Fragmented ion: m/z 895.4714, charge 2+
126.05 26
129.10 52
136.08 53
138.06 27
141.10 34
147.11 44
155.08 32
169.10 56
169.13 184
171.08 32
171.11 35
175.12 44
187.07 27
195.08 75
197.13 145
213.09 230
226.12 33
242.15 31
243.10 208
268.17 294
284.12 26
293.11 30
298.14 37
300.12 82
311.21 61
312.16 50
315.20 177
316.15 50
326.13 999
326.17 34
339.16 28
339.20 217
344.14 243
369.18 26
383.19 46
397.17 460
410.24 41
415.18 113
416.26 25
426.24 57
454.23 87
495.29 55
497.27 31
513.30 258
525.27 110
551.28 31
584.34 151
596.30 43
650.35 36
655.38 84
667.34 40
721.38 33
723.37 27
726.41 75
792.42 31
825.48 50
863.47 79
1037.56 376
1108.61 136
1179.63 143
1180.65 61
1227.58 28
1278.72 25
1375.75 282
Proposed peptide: [+42.0106]-AETAPVAAPDVAAAPTPAK
Confidence: 99%
Modifications: acetylation on the N-terminus | Error: +1.4 ppm | Matched intensity: 83% | Bond coverage: 15 of 18 | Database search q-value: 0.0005 | Residues the ladder does not order: A1-E2, P9-D10, P17-A18
Annotated peaks: [(129.10, "y1-H2O"), (141.10, "int(AP-CO)"), (147.11, "y1"), (169.10, "int(AP)"), (169.13, "int(PV-CO)"), (171.11, "int(VA)"), (197.13, "int(PV)"), (213.09, "int(PD)"), (242.15, "int(VAA)"), (243.10, "b2"), (268.17, "int(APV)"), (284.12, "int(APD)"), (312.16, "int(PDV)"), (315.20, "y3"), (316.15, "a3"), (326.13, "b3-H2O"), (339.20, "int(APVA)"), (344.14, "b3"), (383.19, "int(APDV)"), (397.17, "b4-H2O"), (415.18, "b4"), (416.26, "y4"), (454.23, "int(PDVAA)"), (495.29, "y5-H2O"), (513.30, "y5"), (525.27, "int(PDVAAA)"), (551.28, "int(PVAAPD)"), (584.34, "y6"), (655.38, "y7"), (726.41, "y8"), (825.48, "y9"), (1037.56, "y11"), (1108.61, "y12"), (1179.63, "y13"), (1278.72, "y14"), (1375.75, "y15")]

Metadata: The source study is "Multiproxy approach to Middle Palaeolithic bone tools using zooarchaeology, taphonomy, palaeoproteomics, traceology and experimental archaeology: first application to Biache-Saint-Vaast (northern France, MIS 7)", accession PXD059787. The sample was digested using trypsin. Spectra were acquired by HCD fragmentation.